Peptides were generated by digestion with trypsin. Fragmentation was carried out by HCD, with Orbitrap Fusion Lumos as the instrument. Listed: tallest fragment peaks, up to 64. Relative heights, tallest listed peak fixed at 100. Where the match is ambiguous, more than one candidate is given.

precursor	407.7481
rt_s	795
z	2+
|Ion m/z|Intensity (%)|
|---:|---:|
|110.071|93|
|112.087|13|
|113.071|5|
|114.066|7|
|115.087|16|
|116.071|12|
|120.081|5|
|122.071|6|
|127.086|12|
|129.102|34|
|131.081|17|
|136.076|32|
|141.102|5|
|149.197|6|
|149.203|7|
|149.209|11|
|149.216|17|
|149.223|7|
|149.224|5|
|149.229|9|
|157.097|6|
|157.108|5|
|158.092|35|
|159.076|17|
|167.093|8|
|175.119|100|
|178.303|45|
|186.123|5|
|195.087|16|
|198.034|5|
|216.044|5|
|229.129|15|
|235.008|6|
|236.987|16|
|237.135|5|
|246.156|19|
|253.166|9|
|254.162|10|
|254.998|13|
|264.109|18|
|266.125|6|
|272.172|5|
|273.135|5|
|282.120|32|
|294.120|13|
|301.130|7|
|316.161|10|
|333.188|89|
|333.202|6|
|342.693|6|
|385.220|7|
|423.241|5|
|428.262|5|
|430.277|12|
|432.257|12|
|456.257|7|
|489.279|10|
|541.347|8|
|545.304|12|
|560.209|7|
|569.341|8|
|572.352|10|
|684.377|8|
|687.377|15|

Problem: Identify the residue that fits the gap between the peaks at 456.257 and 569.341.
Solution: Taking the difference yields 113.084, in agreement with leucine or isoleucine (L/I), residue mass 113.084.

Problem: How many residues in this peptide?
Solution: Peptide length = 7 residues.

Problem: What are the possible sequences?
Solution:
#1 IRDAIAR - 0.95

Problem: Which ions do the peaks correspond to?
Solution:
112.087 → imm R-NH3
157.108 → y1-H2O
158.092 → y1-NH3
175.119 → y1
229.129 → y2-NH3
246.156 → y2
253.166 → b2-NH3
342.693 → y6-NH3²⁺
385.220 → b3
428.262 → a4
430.277 → y4
456.257 → b4
541.347 → a5
545.304 → y5
569.341 → b5
684.377 → y6-NH3

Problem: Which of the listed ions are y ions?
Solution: y1, y2, y4 and y5.

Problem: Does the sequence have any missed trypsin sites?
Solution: The sequence shows 1: after R2.